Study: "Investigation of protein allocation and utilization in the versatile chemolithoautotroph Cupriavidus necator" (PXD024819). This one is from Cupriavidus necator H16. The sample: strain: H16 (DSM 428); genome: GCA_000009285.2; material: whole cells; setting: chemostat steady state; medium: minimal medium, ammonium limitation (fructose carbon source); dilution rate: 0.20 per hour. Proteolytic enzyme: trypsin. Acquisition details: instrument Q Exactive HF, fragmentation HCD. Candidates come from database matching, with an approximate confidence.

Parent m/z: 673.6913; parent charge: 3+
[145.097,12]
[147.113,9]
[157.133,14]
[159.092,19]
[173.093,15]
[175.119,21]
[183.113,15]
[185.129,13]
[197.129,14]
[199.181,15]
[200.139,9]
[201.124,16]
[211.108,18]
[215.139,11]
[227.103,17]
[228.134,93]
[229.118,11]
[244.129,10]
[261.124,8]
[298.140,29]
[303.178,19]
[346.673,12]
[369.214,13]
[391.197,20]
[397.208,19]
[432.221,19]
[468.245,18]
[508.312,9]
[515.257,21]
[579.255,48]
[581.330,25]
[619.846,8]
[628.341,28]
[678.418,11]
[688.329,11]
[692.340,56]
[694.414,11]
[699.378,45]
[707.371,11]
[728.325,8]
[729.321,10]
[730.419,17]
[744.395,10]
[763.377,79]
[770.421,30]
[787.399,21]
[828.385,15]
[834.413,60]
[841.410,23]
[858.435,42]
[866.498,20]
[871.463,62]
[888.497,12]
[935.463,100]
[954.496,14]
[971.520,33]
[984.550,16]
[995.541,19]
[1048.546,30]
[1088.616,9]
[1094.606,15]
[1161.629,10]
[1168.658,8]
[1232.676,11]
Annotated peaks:
175.12	y1
303.18	y3
432.22	y4
579.26	y5
692.34	y6
346.67	y6++
763.38	y7
834.41	y8
935.46	y9
1048.55	y10
1161.63	y11
1232.68	y12
228.13	b2
391.20	b3
688.33	b6
787.40	b7
858.44	b8
971.52	b9
515.26	y5-CH4SO
628.34	y6-CH4SO
699.38	y7-CH4SO
871.46	y9-CH4SO
984.55	y10-CH4SO
211.11	b2-NH3
841.41	b8-NH3
954.50	b9-NH3
200.14	a2
145.10	int(TA-CO)
157.13	int(AL-CO)
173.09	int(TA)
185.13	int(AL)
197.13	int(IT-H2O)
215.14	int(IT)
227.10	int(PE)
244.13	int(TAA)
261.12	int(YP)
298.14	int(PEA)
397.21	int(PEAV)
468.25	int(PEAVA)
581.33	int(PEAVAL)
Putative peptide: LNYPEAVALITAAIM[+15.9949]EGAR
Match probability: 0.99
PTMs: oxidation on M15 | Precursor mass error: +0.7 ppm | Protein match: Urease subunit gamma (ureA, O30334) | Residues: 30-48 | Taxon: Cupriavidus necator | Observed mass: 2018.052 Da | Residues whose order the peaks leave open: L1-N2, P4-A6, G17-A18